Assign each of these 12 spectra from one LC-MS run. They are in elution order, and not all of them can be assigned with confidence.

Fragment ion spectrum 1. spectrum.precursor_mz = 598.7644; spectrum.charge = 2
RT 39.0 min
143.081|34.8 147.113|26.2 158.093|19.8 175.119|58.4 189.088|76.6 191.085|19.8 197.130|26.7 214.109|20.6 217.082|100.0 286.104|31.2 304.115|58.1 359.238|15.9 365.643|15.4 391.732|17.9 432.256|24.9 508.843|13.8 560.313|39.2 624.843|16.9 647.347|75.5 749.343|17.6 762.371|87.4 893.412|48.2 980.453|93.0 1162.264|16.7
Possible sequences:
  SESMDSGAGSIR - 99%
PTMs: none
Stretches of unproven order: S1-E2, G7-A8, G9-I11
Peak labels: y1-NH3 (158.09); y1 (175.12); a2 (189.09); b2 (217.08); b3-H2O (286.10); b3 (304.12); y4 (432.26); y6 (560.31); y7 (647.35); y8 (762.37); y9 (893.41); y10 (980.45)

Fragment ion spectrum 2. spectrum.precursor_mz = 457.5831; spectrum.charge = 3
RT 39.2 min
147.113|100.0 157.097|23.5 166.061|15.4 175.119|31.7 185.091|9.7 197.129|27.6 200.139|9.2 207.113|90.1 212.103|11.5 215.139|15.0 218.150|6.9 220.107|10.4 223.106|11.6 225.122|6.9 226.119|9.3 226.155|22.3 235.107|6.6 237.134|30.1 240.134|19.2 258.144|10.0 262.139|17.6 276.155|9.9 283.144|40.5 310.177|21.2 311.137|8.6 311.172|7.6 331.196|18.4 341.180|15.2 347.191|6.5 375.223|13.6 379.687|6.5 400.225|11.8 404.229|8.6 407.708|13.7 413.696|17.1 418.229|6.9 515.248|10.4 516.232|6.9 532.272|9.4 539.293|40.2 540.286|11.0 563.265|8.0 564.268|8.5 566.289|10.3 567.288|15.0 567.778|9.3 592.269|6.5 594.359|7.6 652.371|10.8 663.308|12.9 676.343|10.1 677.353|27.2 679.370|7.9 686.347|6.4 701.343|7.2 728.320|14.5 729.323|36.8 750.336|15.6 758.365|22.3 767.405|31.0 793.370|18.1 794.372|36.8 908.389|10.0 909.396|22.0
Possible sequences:
  EIQKLPENSPSK with an M+1 precursor - 85%
PTMs: none
Source protein: Endoplasmic reticulum oxidoreductase 1 beta (Ero1b, A0A8I6A3H1)
Protein's organism: Rattus norvegicus
Stretches of unproven order: E1-L5, P6-E7, P10-S11
Peak labels: y1 (147.11); y3-H2O++ (157.10); a2 (215.14); b2-H2O (225.12); y3 (331.20); y7++ (379.69); y4 (418.23); y5-NH3 (515.25); y5 (532.27); b5-H2O (594.36); y7 (758.37)

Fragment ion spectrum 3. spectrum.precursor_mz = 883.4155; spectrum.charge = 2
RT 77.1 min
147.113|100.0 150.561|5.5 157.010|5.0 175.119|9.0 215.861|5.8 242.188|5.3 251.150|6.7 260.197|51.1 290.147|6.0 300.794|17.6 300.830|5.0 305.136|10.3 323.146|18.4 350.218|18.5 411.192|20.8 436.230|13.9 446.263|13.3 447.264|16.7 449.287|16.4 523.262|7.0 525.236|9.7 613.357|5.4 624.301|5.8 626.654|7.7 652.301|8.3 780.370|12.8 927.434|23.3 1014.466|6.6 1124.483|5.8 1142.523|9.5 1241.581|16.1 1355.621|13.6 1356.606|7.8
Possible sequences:
  GQHLSEQFSQVNC[+47.9847]LK - 90%
PTMs: trioxidation on C13
Source protein: Glutathione S-transferase theta-2 (Gstt2, P30713)
Protein's organism: Rattus norvegicus
Stretches of unproven order: G1-H3
Peak labels: y1 (147.11); y2-H2O (242.19); internal HL (251.15); y2 (260.20); b3-H2O (305.14); b3 (323.15); y3 (411.19); b4 (436.23); b5 (523.26); y4 (525.24); y5 (624.30); b6 (652.30); b7 (780.37); b8 (927.43); b9 (1014.47); b10 (1142.52); b11 (1241.58); b12 (1355.62)

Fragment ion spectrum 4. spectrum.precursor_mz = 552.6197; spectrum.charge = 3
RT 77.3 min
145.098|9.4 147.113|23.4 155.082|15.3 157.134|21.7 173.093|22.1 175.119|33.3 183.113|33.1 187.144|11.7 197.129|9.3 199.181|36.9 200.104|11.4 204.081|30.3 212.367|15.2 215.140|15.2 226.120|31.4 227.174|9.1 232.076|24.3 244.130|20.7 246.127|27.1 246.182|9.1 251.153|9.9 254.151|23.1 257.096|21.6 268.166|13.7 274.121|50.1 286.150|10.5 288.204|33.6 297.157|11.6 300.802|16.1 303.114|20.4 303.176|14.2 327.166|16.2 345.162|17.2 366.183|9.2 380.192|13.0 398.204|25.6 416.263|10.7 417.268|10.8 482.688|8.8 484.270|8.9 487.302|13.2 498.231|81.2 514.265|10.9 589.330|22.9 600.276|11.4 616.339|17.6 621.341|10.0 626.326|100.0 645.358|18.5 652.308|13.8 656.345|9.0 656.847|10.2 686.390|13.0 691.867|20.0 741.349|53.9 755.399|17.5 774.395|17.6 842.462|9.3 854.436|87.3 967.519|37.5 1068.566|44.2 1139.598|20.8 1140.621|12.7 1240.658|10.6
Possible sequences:
  LC[+57.0215]AATATILDKPED[-18.0106]R - 65%
  LC[+57.0215]AATATILDKPE[-18.0106]DR - 20%
The peaks do not settle the modification site.
Source protein: D-dopachrome decarboxylase (Ddt, P80254)
Protein's organism: Rattus norvegicus
Peak labels under the best match: internal AT-CO (145.10); internal AT-H2O (155.08); internal AT (173.09); y1 (175.12); internal TI-CO (187.14); internal TI-H2O (197.13); internal IL-CO (199.18); internal C[+57.0215]A-CO (204.08); internal TI (215.14); internal IL (227.17); internal C[+57.0215]A (232.08); internal DK (244.13); a2 (246.13); b2 (274.12); internal C[+57.0215]AA (303.11); b3 (345.16); y8++ (484.27); y4 (498.23); y5 (626.33); y12++ (656.35); y12++ M+1 (656.85); y13++ (691.87); y6 (741.35); y7 (854.44); y8 (967.52); y9 (1068.57); y10 (1139.60); b11-H2O (1140.62); y11 (1240.66)

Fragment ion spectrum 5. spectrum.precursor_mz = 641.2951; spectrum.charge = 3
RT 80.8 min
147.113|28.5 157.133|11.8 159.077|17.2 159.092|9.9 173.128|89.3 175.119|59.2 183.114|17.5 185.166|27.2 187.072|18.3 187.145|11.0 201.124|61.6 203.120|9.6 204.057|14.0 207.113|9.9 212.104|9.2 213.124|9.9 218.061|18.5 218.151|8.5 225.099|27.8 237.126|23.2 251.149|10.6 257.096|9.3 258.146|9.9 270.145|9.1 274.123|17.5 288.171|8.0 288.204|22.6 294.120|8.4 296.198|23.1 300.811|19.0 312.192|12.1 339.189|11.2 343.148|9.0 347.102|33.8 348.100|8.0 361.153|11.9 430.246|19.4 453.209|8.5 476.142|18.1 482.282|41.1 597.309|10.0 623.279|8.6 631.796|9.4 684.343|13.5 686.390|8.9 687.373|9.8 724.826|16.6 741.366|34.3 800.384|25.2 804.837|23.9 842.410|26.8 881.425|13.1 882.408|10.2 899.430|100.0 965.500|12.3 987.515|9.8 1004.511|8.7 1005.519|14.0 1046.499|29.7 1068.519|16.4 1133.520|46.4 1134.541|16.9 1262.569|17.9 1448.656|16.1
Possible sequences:
  LSLC[+57.0215]GEESFGTGSDH[+57.0215]IR - 90%
PTMs: carbamidomethylation on C4 and carbamidomethylation on H15
Source protein: Phosphoglucomutase-1 (Pgm1, P38652)
Protein's organism: Rattus norvegicus
Stretches of unproven order: L1-S2, G5-E6
Peak labels: internal GT (159.08); a2 (173.13); y1 (175.12); b2-H2O (183.11); internal GE (187.07); b2 (201.12); internal C[+57.0215]G (218.06); internal LC[+57.0215] (274.12); y2 (288.20); b3-H2O (296.20); internal C[+57.0215]GE (347.10); internal SLC[+57.0215] (361.15); internal C[+57.0215]GEE (476.14); y3 (482.28); y4 (597.31); y11-NH3++ (623.28); y11++ (631.80); y5 (684.34); y13++ (724.83); y6 (741.37); y14++ (804.84); y7 (842.41); y8-H2O (881.43); y8-NH3 (882.41); y8 (899.43); y9 (1046.50); y10 (1133.52); y11 (1262.57); y13 (1448.66)

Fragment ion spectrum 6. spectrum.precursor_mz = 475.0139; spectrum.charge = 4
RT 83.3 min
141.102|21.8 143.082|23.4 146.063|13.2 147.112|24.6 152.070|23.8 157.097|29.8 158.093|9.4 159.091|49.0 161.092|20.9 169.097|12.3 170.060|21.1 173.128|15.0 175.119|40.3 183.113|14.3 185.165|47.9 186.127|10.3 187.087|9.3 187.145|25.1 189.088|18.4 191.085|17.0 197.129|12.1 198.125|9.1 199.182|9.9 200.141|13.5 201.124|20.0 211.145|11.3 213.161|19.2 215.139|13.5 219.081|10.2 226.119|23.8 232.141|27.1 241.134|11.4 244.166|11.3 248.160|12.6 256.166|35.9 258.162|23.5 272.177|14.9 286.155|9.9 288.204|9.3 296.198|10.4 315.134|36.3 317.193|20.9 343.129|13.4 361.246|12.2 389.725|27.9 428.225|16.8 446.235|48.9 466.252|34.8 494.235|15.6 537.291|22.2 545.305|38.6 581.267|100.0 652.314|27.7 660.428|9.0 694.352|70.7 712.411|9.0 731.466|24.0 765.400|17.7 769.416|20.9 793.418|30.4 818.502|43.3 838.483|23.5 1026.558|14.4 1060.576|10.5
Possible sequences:
  STWVILHH[+57.0215]KVYDLTK - 20%
  STWVILHHK[+57.0215]VYDLTK - 15%
The peaks do not settle the modification site.
Peak labels under the best match: y1 (147.11); W immonium (159.09); a2 (161.09); b2 (189.09); y2 (248.16); y3 (361.25); y11++ (712.41); y8 (1060.58)

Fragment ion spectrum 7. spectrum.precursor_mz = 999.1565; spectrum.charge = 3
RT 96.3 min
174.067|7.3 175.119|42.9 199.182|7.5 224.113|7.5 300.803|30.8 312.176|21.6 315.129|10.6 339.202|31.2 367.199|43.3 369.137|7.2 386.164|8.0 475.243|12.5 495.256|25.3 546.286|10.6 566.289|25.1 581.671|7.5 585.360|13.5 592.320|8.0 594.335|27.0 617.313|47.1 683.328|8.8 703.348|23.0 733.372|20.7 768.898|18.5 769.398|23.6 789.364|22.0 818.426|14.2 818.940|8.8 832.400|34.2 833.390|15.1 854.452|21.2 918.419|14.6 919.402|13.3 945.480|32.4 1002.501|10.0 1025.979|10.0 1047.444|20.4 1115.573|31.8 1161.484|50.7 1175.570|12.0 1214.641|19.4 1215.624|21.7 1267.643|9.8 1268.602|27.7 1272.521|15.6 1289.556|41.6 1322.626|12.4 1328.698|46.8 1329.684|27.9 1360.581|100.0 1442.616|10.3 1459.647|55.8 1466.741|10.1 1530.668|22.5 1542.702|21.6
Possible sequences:
  LN[-17.0265]GVQAHELGLVNHAVAQNEEGDAAYHR - 65%
Peak labels: y1 (175.12); y2 (312.18); internal GDAA (315.13); a4 (339.20); b4 (367.20); y3 (475.24); b5 (495.26); y4 (546.29); b6 (566.29); y5 (617.31); b7 (703.35); b14++ (733.37); b15++ (768.90); b15++ M+1 (769.40); y7 (789.36); b16++ (818.43); b8 (832.40); y8 (918.42); b9 (945.48); b10 (1002.50); y19++ (1025.98); y9 (1047.44); b11 (1115.57); y10 (1161.48); b12 (1214.64); y11-NH3 (1272.52); y11 (1289.56); b13 (1328.70); y12 (1360.58); y13-NH3 (1442.62); y13 (1459.65); y14 (1530.67)

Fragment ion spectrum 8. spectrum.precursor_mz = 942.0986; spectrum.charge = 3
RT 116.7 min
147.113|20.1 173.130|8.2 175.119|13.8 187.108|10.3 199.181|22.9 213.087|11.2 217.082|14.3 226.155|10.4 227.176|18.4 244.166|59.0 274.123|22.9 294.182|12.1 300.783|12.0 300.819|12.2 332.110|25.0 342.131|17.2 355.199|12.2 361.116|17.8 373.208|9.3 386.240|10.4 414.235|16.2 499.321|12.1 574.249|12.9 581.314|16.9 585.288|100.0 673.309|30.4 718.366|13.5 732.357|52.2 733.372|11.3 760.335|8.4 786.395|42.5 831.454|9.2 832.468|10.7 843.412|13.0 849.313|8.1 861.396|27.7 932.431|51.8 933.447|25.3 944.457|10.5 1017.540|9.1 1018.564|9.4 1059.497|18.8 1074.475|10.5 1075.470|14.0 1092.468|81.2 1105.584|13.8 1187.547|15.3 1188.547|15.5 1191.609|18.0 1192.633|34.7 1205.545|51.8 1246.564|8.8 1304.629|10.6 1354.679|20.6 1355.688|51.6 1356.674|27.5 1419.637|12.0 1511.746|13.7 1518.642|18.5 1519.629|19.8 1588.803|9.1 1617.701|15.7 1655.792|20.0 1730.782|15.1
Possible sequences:
  LC[+57.0215]YHVLGTDQSEDVLC[+57.0215]AEFPDEPK with an M+2 precursor - 99%
PTMs: carbamidomethylation on C2 and carbamidomethylation on C16
Source protein: Prolyl endopeptidase (Prep, O70196)
Protein's organism: Rattus norvegicus
Stretches of unproven order: L1-C2, Y3-H4, S11-E12, P20-D21
Peak labels: y1 (147.11); y3++ (187.11); internal PD (213.09); internal TD (217.08); y2-H2O (226.16); y2 (244.17); b2 (274.12); internal SED (332.11); internal PDE (342.13); y3-H2O (355.20); internal C[+57.0215]AE (361.12); y3 (373.21); b4 (574.25); y5 (585.29); b5 (673.31); y6 (732.36); b6 (786.40); b7 (843.41); y7 (861.40); y8 (932.43); b8 (944.46); b9 (1059.50); y9-H2O (1074.48); y19++ (1075.47); y9 (1092.47); b10 (1187.55); y10-NH3 (1188.55); y10 (1205.55); y11 (1304.63); y12 (1419.64); b13 (1518.64); b14 (1617.70); b15 (1730.78)

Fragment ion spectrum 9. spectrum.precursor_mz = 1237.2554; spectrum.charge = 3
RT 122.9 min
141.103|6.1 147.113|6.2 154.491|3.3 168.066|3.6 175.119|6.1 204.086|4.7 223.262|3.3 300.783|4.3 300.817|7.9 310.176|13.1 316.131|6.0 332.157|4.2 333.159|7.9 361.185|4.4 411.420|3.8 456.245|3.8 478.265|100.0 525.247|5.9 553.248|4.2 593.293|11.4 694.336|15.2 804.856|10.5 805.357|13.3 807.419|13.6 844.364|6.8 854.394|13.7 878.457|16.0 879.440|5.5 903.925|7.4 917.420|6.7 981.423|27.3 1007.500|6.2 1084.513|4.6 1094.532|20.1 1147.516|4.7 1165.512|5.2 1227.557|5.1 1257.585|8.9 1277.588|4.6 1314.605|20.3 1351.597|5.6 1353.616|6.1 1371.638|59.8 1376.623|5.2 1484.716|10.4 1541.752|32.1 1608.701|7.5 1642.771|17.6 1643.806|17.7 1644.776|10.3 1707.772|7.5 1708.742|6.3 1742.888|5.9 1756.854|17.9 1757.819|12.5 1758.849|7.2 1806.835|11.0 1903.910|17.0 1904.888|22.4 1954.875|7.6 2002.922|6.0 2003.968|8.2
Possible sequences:
  M[+15.9949]K[+57.0215]GYSFGHPSSVAGEVVFNTGLGGYSEALTDPAYK - 60%
  [+57.0215]-M[+15.9949]KGYSFGHPSSVAGEVVFNTGLGGYSEALTDPAYK - 10%
The peaks do not settle the modification site.
Peak labels under the best match: y1 (147.11); y2 (310.18); b2-NH3 (316.13); internal PAY (332.16); b2 (333.16); internal VFN (361.19); y4 (478.27); a4 (525.25); b4 (553.25); y5 (593.29); y6 (694.34); b15++ (804.86); b15++ M+1 (805.36); y7 (807.42); b7 (844.36); b16++ (854.39); y8 (878.46); b17++ (903.93); b8-CH4SO (917.42); b8 (981.42); y9 (1007.50); y10 (1094.53); b10-H2O (1147.52); b10 (1165.51); y11 (1257.59); y12 (1314.61); b12 (1351.60); y13-H2O (1353.62); y13 (1371.64); y14 (1484.72); y15 (1541.75); b15 (1608.70); y16 (1642.77); b16 (1707.77); y17 (1756.85); b17 (1806.84); y18 (1903.91)

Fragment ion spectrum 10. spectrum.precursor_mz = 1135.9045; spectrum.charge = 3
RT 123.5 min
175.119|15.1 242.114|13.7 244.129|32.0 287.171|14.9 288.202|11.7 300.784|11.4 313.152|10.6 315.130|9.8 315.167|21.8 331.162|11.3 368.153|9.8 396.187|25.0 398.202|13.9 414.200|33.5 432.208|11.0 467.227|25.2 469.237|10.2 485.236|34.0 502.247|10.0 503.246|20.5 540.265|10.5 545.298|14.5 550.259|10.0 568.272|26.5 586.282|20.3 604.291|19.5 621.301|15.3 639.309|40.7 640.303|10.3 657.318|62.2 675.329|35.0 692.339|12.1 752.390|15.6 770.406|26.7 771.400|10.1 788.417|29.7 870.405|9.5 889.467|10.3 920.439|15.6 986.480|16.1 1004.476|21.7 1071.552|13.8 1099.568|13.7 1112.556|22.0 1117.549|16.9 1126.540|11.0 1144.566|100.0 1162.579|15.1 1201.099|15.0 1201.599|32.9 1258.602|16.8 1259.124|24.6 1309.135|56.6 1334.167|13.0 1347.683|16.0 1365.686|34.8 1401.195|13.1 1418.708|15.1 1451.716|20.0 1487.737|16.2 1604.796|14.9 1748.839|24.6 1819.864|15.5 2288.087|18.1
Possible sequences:
  SGVSTATAITDIPSGNLAGSGEAGKLEEVM[+15.9949]QELR with an M+1 precursor - 99%
PTMs: oxidation on M30
Source protein: Coronin (Coro1b, G3V940)
Protein's organism: Rattus norvegicus
Stretches of unproven order: S1-V3, P13-L17, G19-S20, G21-E22, G24-K25, L26-E27, E28-V29, Q31-E32
Peak labels: y1 (175.12); internal PSG (242.11); b3 (244.13); y2 (288.20); b4-H2O (313.15); internal GEAG (315.13); b4 (331.16); b5-H2O (414.20); b5 (432.21); internal PSGNL (469.24); b6-H2O (485.24); b6 (503.25); y4 (545.30); b7-H2O (586.28); b7 (604.29); b8-H2O (657.32); b8 (675.33); y5 (692.34); b9-H2O (770.41); b9 (788.42); b10 (889.47); y7 (920.44); b11-H2O (986.48); b11 (1004.48); b12-H2O (1099.57); y22-CH4SO++ (1112.56); y22++ (1144.57); y9 (1162.58); y23++ (1201.10); y23++ M+1 (1201.60); y24++ (1258.60); y25++ (1309.14); y11 (1347.68); y26++ (1365.69); y27++ (1401.20); y12 (1418.71); y28++ (1451.72); y14 (1604.80); y16 (1748.84); y17 (1819.86); y22 (2288.09)

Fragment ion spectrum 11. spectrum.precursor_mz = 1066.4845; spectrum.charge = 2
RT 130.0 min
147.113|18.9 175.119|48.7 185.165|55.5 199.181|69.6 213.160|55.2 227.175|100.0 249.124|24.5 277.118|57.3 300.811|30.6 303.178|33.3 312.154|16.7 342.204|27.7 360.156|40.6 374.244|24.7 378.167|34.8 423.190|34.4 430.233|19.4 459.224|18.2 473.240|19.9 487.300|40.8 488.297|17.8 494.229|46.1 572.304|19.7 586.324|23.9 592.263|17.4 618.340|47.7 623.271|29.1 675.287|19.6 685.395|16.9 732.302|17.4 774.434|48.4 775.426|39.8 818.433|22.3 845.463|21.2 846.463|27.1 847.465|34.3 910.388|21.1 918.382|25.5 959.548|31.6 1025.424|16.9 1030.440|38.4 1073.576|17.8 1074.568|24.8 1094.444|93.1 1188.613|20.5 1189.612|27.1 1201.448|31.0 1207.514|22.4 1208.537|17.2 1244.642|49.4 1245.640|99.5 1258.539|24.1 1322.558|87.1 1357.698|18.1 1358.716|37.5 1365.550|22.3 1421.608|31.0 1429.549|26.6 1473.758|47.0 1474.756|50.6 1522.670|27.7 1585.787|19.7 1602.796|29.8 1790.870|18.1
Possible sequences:
  LLFETVDIC[+57.0215]DTW[+15.9949]EAM[+15.9949]EK - 50%
Peak labels: y1 (147.11); a2 (199.18); b2 (227.18); internal FET-H2O (360.16); b3 (374.24); internal FET (378.17); y3 (423.19); y4-CH4SO (430.23); y4 (494.23); b5-H2O (586.32); y5 (623.27); b6-H2O (685.40); b7 (818.43); y9 (1201.45); y11 (1429.55)

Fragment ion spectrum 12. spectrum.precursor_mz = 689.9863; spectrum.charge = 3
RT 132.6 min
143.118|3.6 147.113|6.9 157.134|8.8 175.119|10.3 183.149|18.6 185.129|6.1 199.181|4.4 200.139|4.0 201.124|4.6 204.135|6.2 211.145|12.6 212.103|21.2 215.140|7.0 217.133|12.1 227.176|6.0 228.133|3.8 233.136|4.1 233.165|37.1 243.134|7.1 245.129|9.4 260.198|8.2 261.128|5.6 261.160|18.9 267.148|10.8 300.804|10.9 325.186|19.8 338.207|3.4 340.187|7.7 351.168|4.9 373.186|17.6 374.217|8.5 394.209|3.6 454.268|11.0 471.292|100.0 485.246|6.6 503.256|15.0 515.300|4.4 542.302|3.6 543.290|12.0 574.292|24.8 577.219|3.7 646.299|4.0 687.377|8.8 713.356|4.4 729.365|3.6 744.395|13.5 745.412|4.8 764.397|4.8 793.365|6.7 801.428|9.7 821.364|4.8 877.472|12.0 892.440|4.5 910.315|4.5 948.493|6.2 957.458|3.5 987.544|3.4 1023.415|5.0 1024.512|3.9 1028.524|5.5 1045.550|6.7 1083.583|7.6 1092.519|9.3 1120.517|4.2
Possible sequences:
  IAPLEEGM[+15.9949]LPFNLAEAQR + an iron(III) ion in place of three protons (+52.911 Da) (site open) - 90%
Source protein: Electrogenic aspartate/glutamate antiporter SLC25A13, mitochondrial (Slc25a13, F1LZW6)
Protein's organism: Rattus norvegicus
Peak labels: a2 (157.13); y1 (175.12); b2 (185.13); y3 (374.22); y4-H2O (485.25); y4 (503.26); internal PFNLA (543.29); y5 (574.29); b5 (577.22); y6 (687.38); y7 (801.43); b8 (910.32); y8 (948.49); b9 (1023.42); y9-NH3 (1028.52); y9 (1045.55)

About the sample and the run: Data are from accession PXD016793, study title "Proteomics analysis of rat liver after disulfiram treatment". Sample source (organism): Rattus norvegicus. The study asks how long-term dietary disulfiram changes the liver proteome in relation to its anti-obesity effects. Male Sprague-Dawley rats were fed standard diet alone or supplemented with a low or high dose of disulfiram for 12 weeks (8 per group). Livers were analysed by label-free proteomics. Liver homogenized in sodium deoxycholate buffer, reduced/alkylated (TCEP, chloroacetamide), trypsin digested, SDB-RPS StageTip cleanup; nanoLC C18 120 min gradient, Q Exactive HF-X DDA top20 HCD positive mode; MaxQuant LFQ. Digestion: trypsin. Peptide fragmentation: HCD.